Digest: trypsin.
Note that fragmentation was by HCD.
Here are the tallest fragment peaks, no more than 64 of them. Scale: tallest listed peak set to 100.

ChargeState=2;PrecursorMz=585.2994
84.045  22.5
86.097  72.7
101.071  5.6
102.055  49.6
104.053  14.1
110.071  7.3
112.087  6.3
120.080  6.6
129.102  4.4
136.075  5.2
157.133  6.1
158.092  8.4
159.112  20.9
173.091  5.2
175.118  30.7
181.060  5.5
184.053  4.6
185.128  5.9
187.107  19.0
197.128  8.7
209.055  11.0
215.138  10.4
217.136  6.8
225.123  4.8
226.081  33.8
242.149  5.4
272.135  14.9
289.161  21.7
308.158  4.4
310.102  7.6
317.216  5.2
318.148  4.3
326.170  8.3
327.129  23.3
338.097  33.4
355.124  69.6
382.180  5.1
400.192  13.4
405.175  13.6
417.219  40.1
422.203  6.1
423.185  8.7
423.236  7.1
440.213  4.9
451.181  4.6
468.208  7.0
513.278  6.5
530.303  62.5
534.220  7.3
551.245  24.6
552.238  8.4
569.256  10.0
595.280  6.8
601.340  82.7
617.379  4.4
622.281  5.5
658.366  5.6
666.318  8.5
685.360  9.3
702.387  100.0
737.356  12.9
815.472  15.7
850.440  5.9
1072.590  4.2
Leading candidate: [Gln->pyro-Glu]-QNELTALQNR
Confidence: 99%
PTMs: cyclisation to pyroglutamate on the N-terminus; Elemental formula: C48H80N16O18; Monoisotopic mass: 1168.5836 Da; Precursor error: +0.5 ppm; Intensity explained: 78%; Cleavages seen: 8 of 9; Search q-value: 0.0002; Observed mass: 1168.584 Da
Annotated peaks:
y6: 702.387
y5: 601.340
imm L/I: 86.097
b3: 355.124
y4: 530.303
imm E: 102.055
y3: 417.219
b2: 226.081
b3-NH3: 338.097
y1: 175.118
b5-H2O: 551.245
a3: 327.129
a1: 84.045
y2: 289.161
y7: 815.472
y2-NH3: 272.135
y3-NH3: 400.192
b2-NH3: 209.055
int(LT): 215.138
b5: 569.256
y6-NH3: 685.360
int(LT-H2O): 197.128
y1-NH3: 158.092
b4: 468.208
y4-NH3: 513.278
imm R-NH3: 112.087
int(AL-CO): 157.133
int(AL): 185.128
imm Q: 101.071
b6-H2O: 622.281
int(LQ): 242.149
int(TA): 173.091
a4: 440.213
b4-NH3: 451.181
Probably co-isolated: SVMLAAGDTFR (2+, m/z 584.30): b2 187.107, b3 318.148, y3 423.236, y5 595.280, y6 666.318, y7 737.356, y8 850.440